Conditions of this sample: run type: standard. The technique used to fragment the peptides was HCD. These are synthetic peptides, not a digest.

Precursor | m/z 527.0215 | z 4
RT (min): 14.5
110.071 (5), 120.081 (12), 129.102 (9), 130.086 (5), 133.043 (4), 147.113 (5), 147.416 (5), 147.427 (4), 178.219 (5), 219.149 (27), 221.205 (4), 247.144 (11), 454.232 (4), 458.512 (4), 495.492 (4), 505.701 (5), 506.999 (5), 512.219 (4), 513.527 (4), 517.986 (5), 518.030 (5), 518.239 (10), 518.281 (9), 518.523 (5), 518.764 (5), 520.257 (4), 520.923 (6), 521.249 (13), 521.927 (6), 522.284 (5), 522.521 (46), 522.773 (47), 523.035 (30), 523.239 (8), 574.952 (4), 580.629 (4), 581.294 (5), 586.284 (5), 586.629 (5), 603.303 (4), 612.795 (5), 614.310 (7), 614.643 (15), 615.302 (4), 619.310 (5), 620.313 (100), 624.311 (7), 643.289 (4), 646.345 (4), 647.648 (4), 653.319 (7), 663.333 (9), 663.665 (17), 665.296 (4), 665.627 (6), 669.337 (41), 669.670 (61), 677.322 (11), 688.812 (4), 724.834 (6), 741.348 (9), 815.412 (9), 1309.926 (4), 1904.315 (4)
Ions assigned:
y1+ +K	147.113
y12++	646.345
y15++ +NSH	815.412
y16+++ +Q	586.629
y17+++ +T	620.313
y18+++ +F	669.337
b2+ +VF	247.144
b6+	677.322
y1-H2O+	129.102
y1-NH3+	130.086
y6-NH3+	653.319
y11-NH3++	581.294
a2+	219.149
precursor-H2O++++	522.521
Imm-H	110.071
Imm-F	120.081
precursor-H2O++++ iso1	522.773
y18+++ iso1	669.670
Putative peptide: VFTQNSHLASHRGIHSGEK, probability 90%
Mods: none
Theoretical neutral mass: 2104.0562 Da
Matched intensity: 58%
Cleavages seen: 7 of 18
Measured neutral mass: 2104.057 Da
Stretches of unproven order: N5-S6, L8-E18